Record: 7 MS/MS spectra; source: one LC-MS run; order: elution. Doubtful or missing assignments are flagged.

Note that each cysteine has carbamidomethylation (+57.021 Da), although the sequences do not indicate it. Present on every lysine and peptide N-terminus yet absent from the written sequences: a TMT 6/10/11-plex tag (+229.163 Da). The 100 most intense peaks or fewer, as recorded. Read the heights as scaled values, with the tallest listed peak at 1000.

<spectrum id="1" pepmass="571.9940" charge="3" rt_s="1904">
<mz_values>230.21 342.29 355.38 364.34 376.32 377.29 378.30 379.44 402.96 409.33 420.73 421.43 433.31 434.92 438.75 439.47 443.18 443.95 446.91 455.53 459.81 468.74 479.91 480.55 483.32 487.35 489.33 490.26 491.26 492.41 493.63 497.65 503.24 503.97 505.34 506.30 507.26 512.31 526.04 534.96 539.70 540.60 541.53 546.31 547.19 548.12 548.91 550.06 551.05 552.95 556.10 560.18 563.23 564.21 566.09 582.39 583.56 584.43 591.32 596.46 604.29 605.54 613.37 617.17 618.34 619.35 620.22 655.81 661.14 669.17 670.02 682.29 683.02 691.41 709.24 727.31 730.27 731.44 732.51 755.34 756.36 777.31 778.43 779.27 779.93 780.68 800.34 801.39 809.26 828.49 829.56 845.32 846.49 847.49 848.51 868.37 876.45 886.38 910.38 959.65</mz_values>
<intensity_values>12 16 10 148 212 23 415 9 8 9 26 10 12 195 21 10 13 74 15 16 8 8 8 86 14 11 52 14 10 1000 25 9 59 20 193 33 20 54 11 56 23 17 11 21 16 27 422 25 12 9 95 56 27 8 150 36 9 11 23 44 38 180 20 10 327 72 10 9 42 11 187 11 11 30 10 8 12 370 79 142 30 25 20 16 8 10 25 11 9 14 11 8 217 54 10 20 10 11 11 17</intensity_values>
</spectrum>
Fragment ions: 376.32 y1+; 377.29 y1+ iso1; 378.30 b4++; 434.92 b5++; 480.55 y6++; 489.33 b2+; 490.26 b2+ iso1; 492.41 b6++; 505.34 y2+; 506.30 y2+ iso1; 548.91 b7++ or y7++; 566.09 precursor-H2O+++; 605.54 b8++; 618.34 b3+ or y3+; 670.02 b9++; 731.44 y4+; 732.51 y4+ iso1; 755.34 b4+; 756.36 b4+ iso1; 846.49 y5+; 847.49 y5+ iso1
Best candidate: VCEHLN(deam)LLEK
Estimated confidence: probable
Formula: C70[13C]8H130N16[15N]2O22S
Residues whose order the peaks leave open: V1-C2, E3-H4

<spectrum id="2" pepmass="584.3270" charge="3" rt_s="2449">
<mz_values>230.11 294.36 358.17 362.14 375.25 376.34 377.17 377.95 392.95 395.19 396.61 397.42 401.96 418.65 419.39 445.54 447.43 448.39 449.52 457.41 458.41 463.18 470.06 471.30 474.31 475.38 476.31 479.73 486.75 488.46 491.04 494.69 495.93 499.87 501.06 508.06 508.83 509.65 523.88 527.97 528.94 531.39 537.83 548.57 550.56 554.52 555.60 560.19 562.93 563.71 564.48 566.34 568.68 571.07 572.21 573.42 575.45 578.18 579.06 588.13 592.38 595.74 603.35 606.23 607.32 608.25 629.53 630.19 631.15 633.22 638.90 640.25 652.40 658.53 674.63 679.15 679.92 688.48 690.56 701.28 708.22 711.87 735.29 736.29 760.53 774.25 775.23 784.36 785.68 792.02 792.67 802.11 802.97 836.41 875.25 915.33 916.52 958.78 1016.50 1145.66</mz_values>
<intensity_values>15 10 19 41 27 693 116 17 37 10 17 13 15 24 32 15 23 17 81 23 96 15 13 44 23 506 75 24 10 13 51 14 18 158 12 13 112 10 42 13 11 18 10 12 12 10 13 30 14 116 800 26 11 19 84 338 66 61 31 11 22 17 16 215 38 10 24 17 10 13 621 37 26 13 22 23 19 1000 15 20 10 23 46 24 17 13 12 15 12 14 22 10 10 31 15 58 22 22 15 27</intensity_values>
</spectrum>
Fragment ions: 376.34 y1+; 377.17 y1+ iso1; 418.65 y5++; 458.41 b6++; 475.38 y2+ or y6++; 499.87 b7-H2O++; 508.83 b7++; 564.48 b8-H2O++; 572.21 b3+; 573.42 b8++; 606.23 y3+; 607.32 y3+ iso1; 638.90 b9++; 688.48 b10++; 711.87 y10++; 735.29 y4+; 736.29 y4+ iso1; 836.41 y5+; 915.33 b6+; 916.52 b6+ iso1; 1145.66 b8+
Best candidate: VDQETLTEMVK
Estimated confidence: secure
Formula: C70[13C]8H133N15[15N]2O25S
Residues whose order the peaks leave open: D2-Q3, E4-L6

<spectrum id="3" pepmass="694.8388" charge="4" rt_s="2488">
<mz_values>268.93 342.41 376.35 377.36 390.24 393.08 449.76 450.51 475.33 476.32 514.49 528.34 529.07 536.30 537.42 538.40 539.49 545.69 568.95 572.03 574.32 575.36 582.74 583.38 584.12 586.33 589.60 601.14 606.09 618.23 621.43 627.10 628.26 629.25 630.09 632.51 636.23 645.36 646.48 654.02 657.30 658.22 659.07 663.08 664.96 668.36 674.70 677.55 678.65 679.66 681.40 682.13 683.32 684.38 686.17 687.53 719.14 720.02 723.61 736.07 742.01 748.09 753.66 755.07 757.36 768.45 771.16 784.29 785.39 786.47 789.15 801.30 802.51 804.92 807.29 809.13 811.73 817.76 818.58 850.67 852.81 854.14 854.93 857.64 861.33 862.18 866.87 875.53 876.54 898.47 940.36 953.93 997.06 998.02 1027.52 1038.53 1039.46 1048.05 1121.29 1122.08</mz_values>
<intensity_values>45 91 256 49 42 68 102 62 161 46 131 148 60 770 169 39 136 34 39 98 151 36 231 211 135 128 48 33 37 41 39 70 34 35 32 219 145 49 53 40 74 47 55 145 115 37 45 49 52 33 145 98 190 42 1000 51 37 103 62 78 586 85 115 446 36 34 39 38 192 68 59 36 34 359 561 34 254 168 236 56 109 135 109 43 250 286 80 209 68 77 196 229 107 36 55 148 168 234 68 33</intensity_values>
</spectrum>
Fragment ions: 342.41 y3++; 376.35 y1+; 377.36 y1+ iso1; 390.24 b1+; 528.34 y7++; 536.30 y2+; 537.42 y2+ iso1; 572.03 y8++; 586.33 b3+; 657.30 b4+; 683.32 y3+; 684.38 y3+ iso1; 784.29 y4+; 785.39 b5+; 786.47 b5+ iso1; 811.73 y12++; 817.76 b12++; 861.33 b13++; 875.53 y13++; 898.47 b6+; 940.36 y14++ or y6-H2O+; 953.93 b15++; 1027.52 b7+; 1038.53 y7-NH3+ or b17-H2O++
Best candidate: CPVAQLEQDDQVSPSSTFCK with a sodium ion in place of a proton (+21.982 Da) (unlocalised)
Estimated confidence: probable

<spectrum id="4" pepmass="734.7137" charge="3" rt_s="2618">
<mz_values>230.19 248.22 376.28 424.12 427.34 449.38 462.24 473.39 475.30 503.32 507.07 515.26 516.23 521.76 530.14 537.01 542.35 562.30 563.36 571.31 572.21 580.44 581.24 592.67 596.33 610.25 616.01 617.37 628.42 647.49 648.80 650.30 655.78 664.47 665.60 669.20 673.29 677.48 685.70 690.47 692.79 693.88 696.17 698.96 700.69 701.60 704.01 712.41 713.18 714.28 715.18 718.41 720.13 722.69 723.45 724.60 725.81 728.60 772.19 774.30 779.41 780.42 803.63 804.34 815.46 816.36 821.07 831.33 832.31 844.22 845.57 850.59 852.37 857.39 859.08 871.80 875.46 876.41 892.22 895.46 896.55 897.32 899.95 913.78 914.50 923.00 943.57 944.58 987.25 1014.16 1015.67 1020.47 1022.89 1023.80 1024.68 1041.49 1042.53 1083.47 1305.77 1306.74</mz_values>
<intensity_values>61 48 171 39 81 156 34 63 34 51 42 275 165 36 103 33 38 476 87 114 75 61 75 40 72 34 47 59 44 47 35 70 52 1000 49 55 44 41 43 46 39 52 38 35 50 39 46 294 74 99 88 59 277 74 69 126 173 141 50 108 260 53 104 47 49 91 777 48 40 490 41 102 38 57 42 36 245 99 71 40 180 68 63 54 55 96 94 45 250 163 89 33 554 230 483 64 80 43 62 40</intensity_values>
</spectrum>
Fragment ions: no assignments
Best candidate: not identified

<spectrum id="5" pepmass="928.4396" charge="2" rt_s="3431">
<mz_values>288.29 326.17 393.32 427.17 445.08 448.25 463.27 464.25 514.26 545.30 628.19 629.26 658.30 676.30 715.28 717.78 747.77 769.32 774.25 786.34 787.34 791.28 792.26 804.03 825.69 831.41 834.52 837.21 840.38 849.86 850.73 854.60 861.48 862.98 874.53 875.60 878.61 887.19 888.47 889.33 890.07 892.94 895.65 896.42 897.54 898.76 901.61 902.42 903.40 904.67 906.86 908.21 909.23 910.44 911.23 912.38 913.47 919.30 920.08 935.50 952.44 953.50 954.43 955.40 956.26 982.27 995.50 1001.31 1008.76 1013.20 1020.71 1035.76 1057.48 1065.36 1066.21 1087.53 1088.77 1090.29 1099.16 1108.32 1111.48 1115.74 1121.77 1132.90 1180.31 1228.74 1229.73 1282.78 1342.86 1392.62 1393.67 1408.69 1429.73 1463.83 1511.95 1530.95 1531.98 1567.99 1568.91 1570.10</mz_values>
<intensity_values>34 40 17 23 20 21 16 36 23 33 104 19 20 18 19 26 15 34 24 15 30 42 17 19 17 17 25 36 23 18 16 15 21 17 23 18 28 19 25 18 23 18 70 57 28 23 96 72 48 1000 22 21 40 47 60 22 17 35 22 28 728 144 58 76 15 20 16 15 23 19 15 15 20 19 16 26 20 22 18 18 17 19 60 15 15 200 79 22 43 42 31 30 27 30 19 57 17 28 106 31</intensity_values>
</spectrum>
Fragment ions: 326.17 y2+; 427.17 y3+; 464.25 b2+; 514.26 y4+; 628.19 y5+; 629.26 y5+ iso1; 658.30 b4-H2O+; 791.28 b5+; 792.26 b5+ iso1; 904.67 b6+; 935.50 y8-NH3+; 952.44 y8+; 953.50 y8+ iso1; 1228.74 b9+; 1229.73 b9+ iso1; 1342.86 b10+; 1392.62 y12+; 1393.67 y12+ iso1; 1429.73 b11+; 1463.83 y13+; 1530.95 b12+; 1531.98 b12+ iso1
Best candidate: YAPDDIPNINSTCF
Estimated confidence: secure
Formula: C79[13C]4H123N18[15N]O27S
Termini: one end was not made by the enzyme
Residues whose order the peaks leave open: P3-D5, P7-I9, C13-F14

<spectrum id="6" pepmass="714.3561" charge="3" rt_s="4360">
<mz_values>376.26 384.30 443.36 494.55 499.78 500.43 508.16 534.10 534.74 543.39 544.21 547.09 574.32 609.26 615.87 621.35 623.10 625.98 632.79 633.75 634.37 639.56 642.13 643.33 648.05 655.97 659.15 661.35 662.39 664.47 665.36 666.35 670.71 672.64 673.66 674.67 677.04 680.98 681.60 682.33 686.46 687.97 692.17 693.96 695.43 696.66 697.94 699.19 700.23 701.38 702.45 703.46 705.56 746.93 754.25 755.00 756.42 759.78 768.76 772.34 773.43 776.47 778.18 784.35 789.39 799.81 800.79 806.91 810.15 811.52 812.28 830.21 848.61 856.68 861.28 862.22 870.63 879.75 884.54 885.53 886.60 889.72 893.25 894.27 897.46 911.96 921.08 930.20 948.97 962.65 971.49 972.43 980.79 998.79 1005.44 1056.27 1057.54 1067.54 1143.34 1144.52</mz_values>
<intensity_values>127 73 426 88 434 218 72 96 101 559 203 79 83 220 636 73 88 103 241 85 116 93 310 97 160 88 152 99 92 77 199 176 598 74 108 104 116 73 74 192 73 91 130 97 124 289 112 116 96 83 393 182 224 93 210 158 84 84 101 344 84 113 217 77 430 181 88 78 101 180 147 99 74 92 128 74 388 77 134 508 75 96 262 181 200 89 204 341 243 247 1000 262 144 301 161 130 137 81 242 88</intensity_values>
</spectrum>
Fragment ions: 443.36 b7++; 543.39 b9++; 547.09 y4+; 615.87 b10-H2O++; 682.33 b11++; 754.25 b13++ or b6-H2O+; 772.34 b6+; 773.43 b6+ iso1; 778.18 y7+; 870.63 b15-H2O++; 885.53 b7+; 886.60 b7+ iso1; 893.25 y8+; 894.27 y8+ iso1; 930.20 b16++; 971.49 b17-H2O++; 1056.27 y9+; 1143.34 y10+; 1144.52 y10+ iso1
Best candidate: LSDGGLLLSYDGSSYTTY
Estimated confidence: secure
Formula: C93[13C]4H146N19[15N]O34
Termini: one end was not made by the enzyme
Residues whose order the peaks leave open: L1-L6, G12-S14, Y15-T16, T17-Y18

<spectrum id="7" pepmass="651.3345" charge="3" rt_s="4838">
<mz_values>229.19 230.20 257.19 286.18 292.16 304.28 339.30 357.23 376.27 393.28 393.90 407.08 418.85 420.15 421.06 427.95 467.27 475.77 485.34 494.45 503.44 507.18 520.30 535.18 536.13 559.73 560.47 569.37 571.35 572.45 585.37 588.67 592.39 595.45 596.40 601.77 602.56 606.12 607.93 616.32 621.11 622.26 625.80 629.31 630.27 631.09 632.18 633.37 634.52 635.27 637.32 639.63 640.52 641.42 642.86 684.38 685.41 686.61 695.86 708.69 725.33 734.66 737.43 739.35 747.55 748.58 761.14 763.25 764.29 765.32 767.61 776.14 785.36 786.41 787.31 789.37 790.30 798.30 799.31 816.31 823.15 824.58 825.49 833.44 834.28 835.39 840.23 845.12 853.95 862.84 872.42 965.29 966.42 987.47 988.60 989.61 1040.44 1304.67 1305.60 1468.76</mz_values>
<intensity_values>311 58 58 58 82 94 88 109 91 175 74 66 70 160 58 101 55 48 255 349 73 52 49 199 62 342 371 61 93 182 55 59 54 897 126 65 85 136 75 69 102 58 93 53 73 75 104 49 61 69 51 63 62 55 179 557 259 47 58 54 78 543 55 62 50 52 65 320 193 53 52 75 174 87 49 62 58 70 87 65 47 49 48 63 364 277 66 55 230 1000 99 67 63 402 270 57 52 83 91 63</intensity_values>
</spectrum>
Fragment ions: 229.19 y2+; 357.23 y3+; 393.28 b5++; 485.34 y4+ or b7-H2O++; 494.45 b7++; 559.73 b8++; 571.35 b3+; 595.45 b9++; 630.27 y5-H2O+; 684.38 b4+; 685.41 b4+ iso1; 725.33 b11-H2O++; 734.66 b11++; 763.25 y6+; 764.29 y6+ iso1; 785.36 b5+; 786.41 b5+ iso1; 789.37 b12-H2O++; 798.30 b12++; 816.31 y7-H2O+; 834.28 y7+; 862.84 b13++; 872.42 b6+; 965.29 y8+; 987.47 b7+; 988.60 b7+ iso1; 1304.67 b10+
Best candidate: LDLITSDMADYQQPL
Estimated confidence: secure
Formula: C83[13C]4H139N18[15N]O29S
Termini: one end was not made by the enzyme
Residues whose order the peaks leave open: L1-L3, P14-L15

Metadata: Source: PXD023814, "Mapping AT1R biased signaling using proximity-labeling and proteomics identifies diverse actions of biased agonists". The specimen is from Homo sapiens. Experimental condition: material: cells (streptavidin-enriched proximity-labeled proteins); genotype: doxycycline-inducible AT1R-APEX overexpression; extract: biotin-streptavidin enrichment; method: TMT multiplexed labeling, Orbitrap. Protease for the digest: trypsin. Tandem mass spectra were obtained by CID. Fragment masses are of low resolution, good to about 0.5 m/z.